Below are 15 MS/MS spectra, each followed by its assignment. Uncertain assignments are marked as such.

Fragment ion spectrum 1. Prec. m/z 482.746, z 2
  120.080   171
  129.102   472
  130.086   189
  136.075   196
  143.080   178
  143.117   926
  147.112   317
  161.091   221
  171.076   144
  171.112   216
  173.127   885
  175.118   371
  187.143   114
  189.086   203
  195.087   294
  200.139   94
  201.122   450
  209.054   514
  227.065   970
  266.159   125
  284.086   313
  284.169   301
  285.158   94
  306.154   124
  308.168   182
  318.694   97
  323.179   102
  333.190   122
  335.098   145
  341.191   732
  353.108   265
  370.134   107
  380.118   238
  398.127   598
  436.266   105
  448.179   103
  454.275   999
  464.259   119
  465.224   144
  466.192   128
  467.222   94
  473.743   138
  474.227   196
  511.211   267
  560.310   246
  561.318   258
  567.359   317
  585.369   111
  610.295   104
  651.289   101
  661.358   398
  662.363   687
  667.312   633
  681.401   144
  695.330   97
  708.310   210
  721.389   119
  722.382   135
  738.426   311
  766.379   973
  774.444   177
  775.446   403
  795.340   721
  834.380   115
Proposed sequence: none found

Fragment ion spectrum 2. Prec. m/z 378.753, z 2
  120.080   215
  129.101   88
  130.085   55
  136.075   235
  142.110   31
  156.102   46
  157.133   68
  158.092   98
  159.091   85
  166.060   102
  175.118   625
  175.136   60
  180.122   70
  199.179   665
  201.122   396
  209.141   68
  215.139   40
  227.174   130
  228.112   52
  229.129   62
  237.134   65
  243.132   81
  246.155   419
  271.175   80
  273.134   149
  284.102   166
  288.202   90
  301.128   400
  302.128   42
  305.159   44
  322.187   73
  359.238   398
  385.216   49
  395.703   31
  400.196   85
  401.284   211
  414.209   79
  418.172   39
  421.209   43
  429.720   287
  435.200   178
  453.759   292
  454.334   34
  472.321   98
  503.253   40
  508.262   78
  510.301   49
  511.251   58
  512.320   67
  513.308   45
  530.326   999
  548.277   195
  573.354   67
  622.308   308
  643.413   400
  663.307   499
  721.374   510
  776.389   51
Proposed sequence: no peptide assigned

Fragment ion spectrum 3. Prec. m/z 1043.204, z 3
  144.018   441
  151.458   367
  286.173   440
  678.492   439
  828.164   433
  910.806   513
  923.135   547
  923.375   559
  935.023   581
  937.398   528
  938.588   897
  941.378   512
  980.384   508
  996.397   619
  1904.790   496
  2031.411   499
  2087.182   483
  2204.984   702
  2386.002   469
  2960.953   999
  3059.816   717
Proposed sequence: unassigned

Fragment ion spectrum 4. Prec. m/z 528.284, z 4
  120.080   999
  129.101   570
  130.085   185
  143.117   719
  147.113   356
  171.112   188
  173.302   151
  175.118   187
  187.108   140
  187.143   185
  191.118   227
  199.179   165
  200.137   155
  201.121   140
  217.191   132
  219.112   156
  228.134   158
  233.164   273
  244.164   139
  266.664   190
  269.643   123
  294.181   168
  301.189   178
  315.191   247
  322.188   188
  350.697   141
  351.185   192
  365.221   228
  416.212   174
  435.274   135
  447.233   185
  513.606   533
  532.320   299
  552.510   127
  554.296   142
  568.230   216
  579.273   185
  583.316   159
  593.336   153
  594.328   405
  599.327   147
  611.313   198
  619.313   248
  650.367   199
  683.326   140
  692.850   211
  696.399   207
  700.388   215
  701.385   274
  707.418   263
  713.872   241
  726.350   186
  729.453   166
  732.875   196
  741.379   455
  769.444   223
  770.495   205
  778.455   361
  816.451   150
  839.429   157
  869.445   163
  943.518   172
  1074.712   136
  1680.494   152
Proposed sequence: IAHLPPPFNENFRPYLGK (prob. 90%)
Molecular formula: C101H148N26O24 | Calculated mass: 2109.1160 Da | Intensity explained: 30%
Annotated peaks: 120.080 imm(F); 129.101 y1-H2O; 130.085 y1-NH3; 147.113 y1; 187.108 y2-NH3; 266.664 b5^2; 315.191 b6^2; 322.188 b3; 435.274 b4; 532.320 b5; 619.313 y10^2; 692.850 y11^2; 732.875 y12-NH3^2; 741.379 y12^2

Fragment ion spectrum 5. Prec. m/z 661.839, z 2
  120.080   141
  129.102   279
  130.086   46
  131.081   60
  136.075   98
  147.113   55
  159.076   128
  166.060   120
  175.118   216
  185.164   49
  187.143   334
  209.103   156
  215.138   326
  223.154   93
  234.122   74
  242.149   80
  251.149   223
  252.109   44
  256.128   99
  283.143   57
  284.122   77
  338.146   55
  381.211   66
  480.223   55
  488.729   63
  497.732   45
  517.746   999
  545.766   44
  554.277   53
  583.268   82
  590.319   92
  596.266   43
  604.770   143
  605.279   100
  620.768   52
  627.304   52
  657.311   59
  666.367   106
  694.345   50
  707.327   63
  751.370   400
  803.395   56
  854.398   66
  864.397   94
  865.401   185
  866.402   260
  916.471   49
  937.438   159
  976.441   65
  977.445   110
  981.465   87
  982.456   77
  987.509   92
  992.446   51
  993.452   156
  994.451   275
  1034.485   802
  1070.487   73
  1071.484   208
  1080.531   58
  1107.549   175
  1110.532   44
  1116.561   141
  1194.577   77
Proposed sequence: KNVTEYLQGDR (prob. 90%)
Molecular formula: C56H91N17O20 | Calculated mass: 1321.6626 Da | Intensity explained: 11%
Annotated peaks: 136.075 imm(Y); 175.118 y1; 751.370 y6; 981.465 y8; 1080.531 y9; 1194.577 y10

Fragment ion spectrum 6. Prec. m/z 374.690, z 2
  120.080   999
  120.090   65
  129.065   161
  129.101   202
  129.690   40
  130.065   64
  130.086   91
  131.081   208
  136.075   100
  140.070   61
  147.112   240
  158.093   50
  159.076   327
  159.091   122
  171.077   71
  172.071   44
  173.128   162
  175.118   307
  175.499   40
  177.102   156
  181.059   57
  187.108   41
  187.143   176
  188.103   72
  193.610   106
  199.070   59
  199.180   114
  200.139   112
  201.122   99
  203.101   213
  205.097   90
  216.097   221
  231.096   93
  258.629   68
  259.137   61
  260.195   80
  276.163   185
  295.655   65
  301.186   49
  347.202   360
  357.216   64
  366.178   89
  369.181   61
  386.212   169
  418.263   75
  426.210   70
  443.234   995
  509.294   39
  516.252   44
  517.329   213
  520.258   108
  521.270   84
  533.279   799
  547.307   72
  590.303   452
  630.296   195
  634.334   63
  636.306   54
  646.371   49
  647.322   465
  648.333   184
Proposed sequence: TGFGPNR (prob. 85%); else other (prob. 15%)
Molecular formula: C32H49N11O10 | Calculated mass: 747.3664 Da | Intensity explained: 46%
Annotated peaks: 120.080 imm(F); 131.081 a2; 158.093 y1-NH3; 159.076 b2; 175.118 y1; 177.102 int(GF-CO); 205.097 int(GF); 295.655 y5^2; 366.178 parent-NH3^2; 386.212 y3; 426.210 y4-NH3; 443.234 y4; 590.303 y5; 630.296 y6-NH3; 647.322 y6

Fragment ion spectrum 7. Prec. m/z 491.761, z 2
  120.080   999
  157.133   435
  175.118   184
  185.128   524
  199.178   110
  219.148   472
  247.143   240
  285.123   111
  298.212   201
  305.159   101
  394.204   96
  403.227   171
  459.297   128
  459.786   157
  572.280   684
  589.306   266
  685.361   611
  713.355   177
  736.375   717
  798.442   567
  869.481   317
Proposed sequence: FVFWLDR (prob. 80%); else other (prob. 20%)
Annotated peaks: 120.080 imm(F); 175.118 y1; 219.148 a2; 247.143 b2; 403.227 y3; 572.280 y4-NH3; 589.306 y4; 736.375 y5

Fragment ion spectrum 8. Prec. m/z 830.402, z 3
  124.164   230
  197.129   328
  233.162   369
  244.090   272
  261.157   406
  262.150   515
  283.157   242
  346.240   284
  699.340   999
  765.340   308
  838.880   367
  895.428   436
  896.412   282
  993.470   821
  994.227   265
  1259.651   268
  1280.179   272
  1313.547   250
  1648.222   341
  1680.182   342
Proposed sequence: IFNEPVIFFGC(cam)DITHPPAGDSR (prob. 90%)
Molecular formula: C113H165N29O33S | Calculated mass: 2488.1845 Da | Intensity explained: 63%
Annotated peaks: 197.129 int(PV); 233.162 a2; 244.090 int(NE); 261.157 b2; 262.150 y2; 699.340 y7; 765.340 y14^2; 838.880 y15^2; 895.428 y16^2; 993.470 y18^2

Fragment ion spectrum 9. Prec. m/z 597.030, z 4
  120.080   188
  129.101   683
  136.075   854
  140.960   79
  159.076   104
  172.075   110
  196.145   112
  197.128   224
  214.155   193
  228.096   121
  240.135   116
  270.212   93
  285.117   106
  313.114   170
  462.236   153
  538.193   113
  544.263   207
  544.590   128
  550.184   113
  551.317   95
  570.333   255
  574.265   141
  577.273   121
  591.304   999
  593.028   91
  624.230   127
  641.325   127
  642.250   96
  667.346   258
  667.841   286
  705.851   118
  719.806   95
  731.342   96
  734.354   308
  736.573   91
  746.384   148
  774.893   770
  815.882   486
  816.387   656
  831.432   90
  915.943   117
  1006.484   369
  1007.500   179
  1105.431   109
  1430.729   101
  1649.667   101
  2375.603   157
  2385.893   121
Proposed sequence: no confident match

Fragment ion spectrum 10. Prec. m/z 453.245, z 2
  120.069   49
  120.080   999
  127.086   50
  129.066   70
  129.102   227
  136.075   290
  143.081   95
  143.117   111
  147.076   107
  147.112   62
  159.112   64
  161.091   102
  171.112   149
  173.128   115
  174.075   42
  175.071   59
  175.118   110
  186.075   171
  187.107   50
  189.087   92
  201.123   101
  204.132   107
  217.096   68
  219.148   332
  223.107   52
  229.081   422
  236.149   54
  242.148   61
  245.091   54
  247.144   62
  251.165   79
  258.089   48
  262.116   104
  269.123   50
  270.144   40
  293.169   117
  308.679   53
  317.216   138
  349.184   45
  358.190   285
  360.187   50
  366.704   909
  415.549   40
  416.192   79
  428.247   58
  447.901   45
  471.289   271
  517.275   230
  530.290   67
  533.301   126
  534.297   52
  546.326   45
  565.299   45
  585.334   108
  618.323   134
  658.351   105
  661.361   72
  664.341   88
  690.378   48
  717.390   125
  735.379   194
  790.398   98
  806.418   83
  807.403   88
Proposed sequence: VAAMSVATR (prob. 80%); else other (prob. 20%)
Annotated peaks: 143.117 a2; 171.112 b2; 175.118 y1; 242.148 b3; 533.301 y5; 664.341 y6; 735.379 y7; 806.418 y8

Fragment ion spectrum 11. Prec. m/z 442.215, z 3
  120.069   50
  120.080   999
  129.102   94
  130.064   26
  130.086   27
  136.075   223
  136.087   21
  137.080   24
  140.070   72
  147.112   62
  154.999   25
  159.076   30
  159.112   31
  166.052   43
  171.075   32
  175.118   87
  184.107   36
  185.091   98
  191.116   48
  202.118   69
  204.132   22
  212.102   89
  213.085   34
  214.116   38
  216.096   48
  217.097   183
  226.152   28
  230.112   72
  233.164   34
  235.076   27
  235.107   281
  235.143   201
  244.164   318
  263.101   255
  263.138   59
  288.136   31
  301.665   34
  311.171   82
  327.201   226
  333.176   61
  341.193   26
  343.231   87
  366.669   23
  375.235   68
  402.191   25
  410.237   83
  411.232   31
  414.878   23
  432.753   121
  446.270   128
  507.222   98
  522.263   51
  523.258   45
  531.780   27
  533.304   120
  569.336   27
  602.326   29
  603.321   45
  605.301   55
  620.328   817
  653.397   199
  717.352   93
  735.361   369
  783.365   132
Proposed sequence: not identified

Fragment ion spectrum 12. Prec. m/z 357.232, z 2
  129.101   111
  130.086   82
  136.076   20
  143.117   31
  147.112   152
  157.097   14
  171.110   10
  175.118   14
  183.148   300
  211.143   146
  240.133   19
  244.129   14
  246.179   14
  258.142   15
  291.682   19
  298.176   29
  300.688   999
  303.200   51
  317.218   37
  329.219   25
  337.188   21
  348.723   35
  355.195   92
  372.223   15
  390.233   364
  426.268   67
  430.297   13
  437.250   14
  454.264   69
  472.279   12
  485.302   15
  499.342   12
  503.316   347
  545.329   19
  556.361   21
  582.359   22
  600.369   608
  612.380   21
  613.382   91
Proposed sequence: LPISGVK (prob. 95%)
Molecular formula: C33H60N8O9 | Calculated mass: 712.4483 Da | Intensity explained: 88%
Annotated peaks: 129.101 y1-H2O; 130.086 y1-NH3; 147.112 y1; 157.097 int(GV); 183.148 a2; 211.143 b2; 240.133 int(ISG-H2O); 244.129 int(SGV); 246.179 y2; 258.142 int(ISG); 291.682 y6-H2O^2; 298.176 int(PIS); 300.688 y6^2; 303.200 y3; 355.195 int(PISG); 372.223 y4-H2O; 390.233 y4; 454.264 int(PISGV); 485.302 y5-H2O; 503.316 y5; 582.359 y6-H2O; 600.369 y6

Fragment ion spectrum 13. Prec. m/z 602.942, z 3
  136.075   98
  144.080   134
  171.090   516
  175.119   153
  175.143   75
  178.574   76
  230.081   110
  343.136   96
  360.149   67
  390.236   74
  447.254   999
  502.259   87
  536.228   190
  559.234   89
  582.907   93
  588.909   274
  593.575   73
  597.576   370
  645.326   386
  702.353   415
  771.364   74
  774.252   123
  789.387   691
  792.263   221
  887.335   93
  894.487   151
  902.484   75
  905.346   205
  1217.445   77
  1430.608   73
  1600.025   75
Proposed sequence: unassigned

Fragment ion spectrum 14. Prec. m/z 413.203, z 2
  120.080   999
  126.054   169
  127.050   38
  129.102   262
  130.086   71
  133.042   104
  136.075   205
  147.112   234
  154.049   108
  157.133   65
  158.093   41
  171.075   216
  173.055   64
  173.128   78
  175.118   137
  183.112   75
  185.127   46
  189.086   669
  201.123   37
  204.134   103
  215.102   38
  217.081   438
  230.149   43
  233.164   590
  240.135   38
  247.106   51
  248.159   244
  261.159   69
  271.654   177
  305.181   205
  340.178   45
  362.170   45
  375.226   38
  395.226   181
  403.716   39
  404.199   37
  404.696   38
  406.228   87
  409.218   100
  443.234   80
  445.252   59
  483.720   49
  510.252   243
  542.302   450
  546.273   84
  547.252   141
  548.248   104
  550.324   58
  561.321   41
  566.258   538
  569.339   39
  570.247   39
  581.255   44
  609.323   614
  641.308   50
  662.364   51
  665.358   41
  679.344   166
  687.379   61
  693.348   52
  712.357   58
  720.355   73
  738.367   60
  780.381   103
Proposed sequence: SEVDFTK (prob. 95%)
Molecular formula: C36H56N8O14 | Calculated mass: 824.3916 Da | Intensity explained: 45%
Annotated peaks: 120.080 imm(F); 129.102 y1-H2O; 130.086 y1-NH3; 147.112 y1; 189.086 a2; 215.102 int(VD); 217.081 b2; 230.149 y2-H2O; 248.159 y2; 362.170 int(VDF); 395.226 y3; 404.199 parent-H2O^2; 510.252 y4; 609.323 y5; 720.355 y6-H2O; 738.367 y6

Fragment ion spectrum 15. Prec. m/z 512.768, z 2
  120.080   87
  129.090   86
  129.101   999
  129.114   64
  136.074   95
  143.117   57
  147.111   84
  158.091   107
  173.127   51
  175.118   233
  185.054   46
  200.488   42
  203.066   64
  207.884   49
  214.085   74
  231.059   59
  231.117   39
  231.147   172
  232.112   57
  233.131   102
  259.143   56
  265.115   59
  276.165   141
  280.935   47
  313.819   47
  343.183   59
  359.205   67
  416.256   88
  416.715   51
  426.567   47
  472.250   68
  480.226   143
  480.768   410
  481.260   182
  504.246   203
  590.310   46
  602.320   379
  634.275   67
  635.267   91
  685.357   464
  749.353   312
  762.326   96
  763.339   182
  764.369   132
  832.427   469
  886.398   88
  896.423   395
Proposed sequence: KFM(ox)GEAVAR (prob. 95%)
Molecular formula: C44H73N13O13S | Calculated mass: 1023.5172 Da | Intensity explained: 46%
Annotated peaks: 120.080 imm(F); 129.114 imm(R); 158.091 y1-NH3; 175.118 y1; 259.143 b2-NH3; 276.165 b2; 359.205 b3-CH4SO; 416.256 y4; 480.226 b4; 504.246 parent-NH3^2; 602.320 y6; 685.357 y7-CH4SO; 749.353 y7; 832.427 y8-CH4SO; 896.423 y8

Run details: The sample comes from Caenorhabditis elegans. Recorded for this sample: material: embryos; treatment: heat stress (26 °C); extract: GFP-Trap immunoprecipitation. Protease used: trypsin. Run on Orbitrap Exploris 480, fragmented with HCD.